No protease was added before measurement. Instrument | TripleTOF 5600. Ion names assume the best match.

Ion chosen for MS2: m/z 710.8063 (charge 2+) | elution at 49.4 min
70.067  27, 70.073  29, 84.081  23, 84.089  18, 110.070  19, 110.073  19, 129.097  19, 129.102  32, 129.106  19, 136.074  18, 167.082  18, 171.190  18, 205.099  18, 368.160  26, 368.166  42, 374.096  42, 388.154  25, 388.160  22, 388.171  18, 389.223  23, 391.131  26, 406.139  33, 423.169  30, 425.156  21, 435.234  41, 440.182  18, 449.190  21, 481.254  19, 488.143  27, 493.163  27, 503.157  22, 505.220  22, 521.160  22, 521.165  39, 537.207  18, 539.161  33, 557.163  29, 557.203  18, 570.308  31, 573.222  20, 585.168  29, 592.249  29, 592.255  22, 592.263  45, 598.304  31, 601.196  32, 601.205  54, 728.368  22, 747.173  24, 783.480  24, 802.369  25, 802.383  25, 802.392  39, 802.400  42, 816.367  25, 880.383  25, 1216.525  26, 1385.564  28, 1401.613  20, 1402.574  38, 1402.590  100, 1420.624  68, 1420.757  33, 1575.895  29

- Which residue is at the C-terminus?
  Tryptophan, written W.

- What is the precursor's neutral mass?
  1419.598 Da, from (m/z − 1.00728) × 2.

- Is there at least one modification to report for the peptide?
  Yes, the peptide is modified: oxidation on M3.

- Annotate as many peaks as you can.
  205.099 [y1], 368.160 [y2], 505.220 [y3], 592.249 [y4], 802.392 [y6], 391.131 [b3], 1216.525 [b10], 374.096 [b3-NH3], 488.143 [b4-NH3], 601.205 [b5-H2O], 435.234 [internal PLSH], 598.304 [internal PLSHY], 70.067 [immonium P], 110.070 [immonium H], 136.074 [immonium Y]

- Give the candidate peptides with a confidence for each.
  1. QDM(ox)NNPLSHYW [0.99]

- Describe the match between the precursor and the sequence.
  Computed m/z 710.8012, giving +7.2 ppm error.

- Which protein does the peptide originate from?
  1-phosphatidylinositol 4,5-bisphosphate phosphodiesterase gamma-2 (PLCG2, P16885), residues 312 to 322.

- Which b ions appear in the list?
  b3 and b10.

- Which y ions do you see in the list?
  y1, y2, y3, y4 and y6.